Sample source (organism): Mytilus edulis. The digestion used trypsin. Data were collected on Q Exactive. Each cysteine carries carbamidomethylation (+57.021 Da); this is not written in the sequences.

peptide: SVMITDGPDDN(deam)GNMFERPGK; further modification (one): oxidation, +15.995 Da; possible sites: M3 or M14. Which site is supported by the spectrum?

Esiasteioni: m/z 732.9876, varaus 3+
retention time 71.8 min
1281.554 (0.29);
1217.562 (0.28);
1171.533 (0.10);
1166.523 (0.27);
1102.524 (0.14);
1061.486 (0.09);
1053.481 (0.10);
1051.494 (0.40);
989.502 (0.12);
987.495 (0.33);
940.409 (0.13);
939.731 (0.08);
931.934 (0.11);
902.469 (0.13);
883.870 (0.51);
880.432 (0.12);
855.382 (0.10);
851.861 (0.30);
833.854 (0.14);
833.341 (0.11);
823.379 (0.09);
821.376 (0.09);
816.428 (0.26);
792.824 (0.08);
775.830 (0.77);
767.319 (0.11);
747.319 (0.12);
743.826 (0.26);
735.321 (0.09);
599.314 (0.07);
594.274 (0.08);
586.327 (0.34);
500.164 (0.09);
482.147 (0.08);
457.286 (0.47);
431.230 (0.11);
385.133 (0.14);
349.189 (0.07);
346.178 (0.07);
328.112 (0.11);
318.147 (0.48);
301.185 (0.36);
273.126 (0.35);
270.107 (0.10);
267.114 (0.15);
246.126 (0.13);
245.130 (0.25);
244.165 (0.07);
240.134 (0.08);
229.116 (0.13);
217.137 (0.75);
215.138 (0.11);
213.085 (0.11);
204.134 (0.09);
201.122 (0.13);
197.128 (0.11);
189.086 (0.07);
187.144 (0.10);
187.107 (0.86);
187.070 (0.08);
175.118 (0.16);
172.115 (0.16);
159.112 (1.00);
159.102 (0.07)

ion(s): b3+ at 318.147, y14++ at 775.830 and y16++ at 883.870 | fits: M14 | does not fit: M3. The site is M14: SVMITDGPDDN(deam)GNM(ox)FERPGK.

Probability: 98%
Peak annotations:
mz,ion
159.11,a2+
187.11,b2+
187.14,internal-IT-CO
197.13,internal-IT-H2O
204.13,y2+
213.09,internal-PD
215.14,internal-IT
217.14,internal-MI-CO
245.13,internal-MI
270.11,internal-DGP
301.19,y3+
318.15,b3+
328.11,internal-PDD
346.18,internal-MIT
385.13,internal-DGPD
431.23,b4+
457.29,y4+
500.16,internal-PDDN(deam)G
586.33,y5+
743.83,y14-CH4SO++
747.32,y13++
767.32,y14-NH3++
775.83,y14++
833.34,y15++
851.86,y16-CH4SO++
880.43,y7+
883.87,y16++
940.41,y17++
987.50,y9-CH4SO+
1051.49,y9+
1102.52,y10-CH4SO+
1166.52,y10+
1281.55,y11+